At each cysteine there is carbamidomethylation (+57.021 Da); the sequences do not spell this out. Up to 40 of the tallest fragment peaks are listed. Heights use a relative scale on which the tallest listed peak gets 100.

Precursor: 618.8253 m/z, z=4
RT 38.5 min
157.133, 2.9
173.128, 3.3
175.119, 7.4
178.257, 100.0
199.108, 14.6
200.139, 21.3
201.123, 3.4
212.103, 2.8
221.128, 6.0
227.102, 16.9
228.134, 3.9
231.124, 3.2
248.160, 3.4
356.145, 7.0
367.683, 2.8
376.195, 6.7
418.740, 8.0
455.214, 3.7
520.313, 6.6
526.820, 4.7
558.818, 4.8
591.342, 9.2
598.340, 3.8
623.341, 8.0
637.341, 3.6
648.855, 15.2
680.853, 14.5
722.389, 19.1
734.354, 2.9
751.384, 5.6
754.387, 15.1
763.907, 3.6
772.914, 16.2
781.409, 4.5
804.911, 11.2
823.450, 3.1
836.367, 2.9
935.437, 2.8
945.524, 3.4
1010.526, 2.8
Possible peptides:
- NIKHSGNITFDEIVNIARQM[+15.9949]R | high, 90%
Intensity explained: 45%
Protein: Large ribosomal subunit protein uL11 (RPL12, P30050)
Position in protein: 97-117
Precursor neutral mass: 2471.272 Da
Stretches of unproven order: N1-I2, K3-G6, I13-M20
Identified fragments:
a2 200.139
y12-CH4SO++ 722.389
y13-CH4SO++ 772.914
y11-CH4SO++ 648.855
y12++ 754.387
y11++ 680.853
y13++ 804.911
y10-CH4SO++ 591.342
y10++ 623.341
y1 175.119
b7++ 376.195
b7 751.384
y9++ 558.818
y9-CH4SO++ 526.820
b2 228.134
b6 637.341
b7-NH3 734.354
b7-NH3++ 367.683

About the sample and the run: The origin of the sample is Homo sapiens. The sample: strain: HEK293T expressing RUNX1-Clu-Myc; genotype: overexpression of RUNX1-Clu-Myc; treatment: MG132 then Lanatoside C; dose: MG132 5 µM; time: MG132 1 h, then Lanatoside C 6 h. Proteins were digested with trypsin. Acquired on Orbitrap Fusion Lumos with HCD.